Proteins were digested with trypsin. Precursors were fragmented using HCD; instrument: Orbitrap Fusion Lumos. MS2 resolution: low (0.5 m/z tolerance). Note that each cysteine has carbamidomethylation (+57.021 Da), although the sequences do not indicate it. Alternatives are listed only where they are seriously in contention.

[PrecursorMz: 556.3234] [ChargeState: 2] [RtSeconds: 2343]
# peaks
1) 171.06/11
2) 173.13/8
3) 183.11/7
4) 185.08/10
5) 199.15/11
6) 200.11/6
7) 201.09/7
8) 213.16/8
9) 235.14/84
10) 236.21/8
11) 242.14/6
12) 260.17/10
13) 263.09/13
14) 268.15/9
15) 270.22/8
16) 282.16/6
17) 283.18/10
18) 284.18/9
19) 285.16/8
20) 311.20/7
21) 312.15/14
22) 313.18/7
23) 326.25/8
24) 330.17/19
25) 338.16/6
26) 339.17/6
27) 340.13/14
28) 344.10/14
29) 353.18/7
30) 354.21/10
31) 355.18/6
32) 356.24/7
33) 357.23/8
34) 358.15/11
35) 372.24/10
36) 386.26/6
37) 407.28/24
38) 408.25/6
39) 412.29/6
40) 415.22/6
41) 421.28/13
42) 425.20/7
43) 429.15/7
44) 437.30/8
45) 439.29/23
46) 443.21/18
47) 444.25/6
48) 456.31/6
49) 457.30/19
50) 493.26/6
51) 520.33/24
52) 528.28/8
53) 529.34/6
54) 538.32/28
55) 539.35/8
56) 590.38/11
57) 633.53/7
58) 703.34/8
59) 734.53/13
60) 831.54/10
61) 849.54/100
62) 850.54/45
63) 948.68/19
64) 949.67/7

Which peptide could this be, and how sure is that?
YVDTLIFLK, near certain, 99%

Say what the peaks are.
y7 at 849.54 | a2 at 235.14 | y7 isotope at 850.54 | y4 at 520.33 | y3 at 407.28 | y8 at 948.68 | y6 at 734.53 | b2 at 263.09 | y7-H2O at 831.54 | y2 at 260.17 | y8 isotope at 949.67 | y5 at 633.53 | y3 isotope at 408.25 | y2-H2O at 242.14

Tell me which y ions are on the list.
y2, y3, y4, y5, y6, y7 and y8.